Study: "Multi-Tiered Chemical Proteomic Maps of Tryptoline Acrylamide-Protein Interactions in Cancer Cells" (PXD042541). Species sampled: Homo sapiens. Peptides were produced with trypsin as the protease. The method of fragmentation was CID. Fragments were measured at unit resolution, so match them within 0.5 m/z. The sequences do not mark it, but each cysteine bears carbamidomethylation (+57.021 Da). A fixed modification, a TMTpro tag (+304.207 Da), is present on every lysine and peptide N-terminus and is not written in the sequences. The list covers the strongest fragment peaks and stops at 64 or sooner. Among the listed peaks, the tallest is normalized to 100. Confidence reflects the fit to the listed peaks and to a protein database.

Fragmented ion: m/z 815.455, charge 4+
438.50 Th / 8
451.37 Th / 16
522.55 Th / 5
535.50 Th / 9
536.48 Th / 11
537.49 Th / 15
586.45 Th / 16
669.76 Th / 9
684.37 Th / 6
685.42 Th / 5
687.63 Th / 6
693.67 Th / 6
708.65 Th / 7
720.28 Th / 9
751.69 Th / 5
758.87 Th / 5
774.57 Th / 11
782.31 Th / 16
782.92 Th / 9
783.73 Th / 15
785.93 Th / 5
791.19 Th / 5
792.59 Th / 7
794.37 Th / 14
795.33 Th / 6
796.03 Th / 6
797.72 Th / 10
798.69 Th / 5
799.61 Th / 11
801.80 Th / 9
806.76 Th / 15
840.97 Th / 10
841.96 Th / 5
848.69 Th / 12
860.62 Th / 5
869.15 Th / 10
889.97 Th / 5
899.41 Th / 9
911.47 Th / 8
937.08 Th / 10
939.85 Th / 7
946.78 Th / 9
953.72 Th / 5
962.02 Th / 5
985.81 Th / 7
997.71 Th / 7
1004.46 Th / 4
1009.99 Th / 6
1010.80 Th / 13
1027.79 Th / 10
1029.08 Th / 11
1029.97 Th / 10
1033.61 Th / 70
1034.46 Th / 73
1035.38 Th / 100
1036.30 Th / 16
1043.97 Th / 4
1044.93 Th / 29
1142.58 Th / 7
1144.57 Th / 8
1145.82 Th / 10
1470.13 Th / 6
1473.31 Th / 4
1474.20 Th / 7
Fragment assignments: y1 (451.37); y5 (792.59); y11++ (782.31); y13++ (911.47); y14++ (946.78); y16++ (1044.93); y17+++ (840.97); b5++ (586.45); b7++ (684.37); b8++ (720.28); b10++ (848.69); b19+++ (899.41); b20+++ (937.08); y5-H2O or b15+++ (774.57)
Peptide call: SSMEKPVAQEPERIEFGGNIK
Probability: 99%
Modified residues: only the fixed ones | Monoisotopic mass: 3257.7900 Da | From protein: Remodeling and spacing factor 1 (RSF1, Q96T23) | Species: Homo sapiens | Measured neutral mass: 3257.791 Da